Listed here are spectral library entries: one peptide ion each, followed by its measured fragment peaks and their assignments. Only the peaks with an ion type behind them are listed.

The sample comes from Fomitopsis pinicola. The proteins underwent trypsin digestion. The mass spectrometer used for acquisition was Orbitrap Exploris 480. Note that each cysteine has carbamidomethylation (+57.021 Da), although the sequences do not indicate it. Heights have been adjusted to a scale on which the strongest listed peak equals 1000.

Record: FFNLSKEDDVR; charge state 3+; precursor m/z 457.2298
-----
120.081: 1000 = Imm-F
175.119: 139 = y1
200.139: 123 = int(NL-CO)
216.135: 36 = int(SK)
228.134: 44 = int(NL)
262.119: 92 = int(FN)
267.149: 153 = a2
274.187: 306 = y2
389.216: 39 = y3
424.710: 40 = y7^2
481.258: 32 = y8^2
504.243: 52 = y4
538.272: 54 = y9^2
633.286: 63 = y5
761.382: 63 = y6
848.418: 158 = y7
961.505: 38 = y8
-----
Match confidence: 99%